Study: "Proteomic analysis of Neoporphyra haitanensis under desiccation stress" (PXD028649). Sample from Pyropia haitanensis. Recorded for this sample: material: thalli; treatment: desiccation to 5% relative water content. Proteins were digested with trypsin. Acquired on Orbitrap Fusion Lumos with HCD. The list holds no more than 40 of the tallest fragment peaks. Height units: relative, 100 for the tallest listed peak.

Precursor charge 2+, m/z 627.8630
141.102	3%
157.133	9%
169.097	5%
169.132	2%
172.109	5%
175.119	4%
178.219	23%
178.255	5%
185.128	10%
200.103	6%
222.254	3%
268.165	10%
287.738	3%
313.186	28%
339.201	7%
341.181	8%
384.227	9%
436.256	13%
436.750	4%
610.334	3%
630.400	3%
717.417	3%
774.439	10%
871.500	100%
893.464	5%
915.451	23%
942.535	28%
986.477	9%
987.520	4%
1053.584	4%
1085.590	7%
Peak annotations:
y(1) +R: 175.119
y(6): 630.400
y(7) +S: 717.417
y(8) +G: 774.439
y(9) +P: 871.500
y(9) 2+: 436.256
y(10) +A: 942.535
b(2) +AL: 185.128
b(3) +Q: 313.186
b(4) +A: 384.227
y(11)-NH3: 1053.584
a(2): 157.133
internal AP-CO: 141.102
internal AP: 169.097
internal QA-CO: 172.109
internal QA: 200.103
Likeliest peptide: ALQAPGSAVTAIR, 99%
Mods: none; Molecular formula: C54H95N17O17; Calculated mass: 1253.7092 Da; Error: +1.8 ppm; Matched intensity: 67%; Bonds covered: 7 of 12; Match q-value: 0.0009; Precursor neutral mass: 1253.711 Da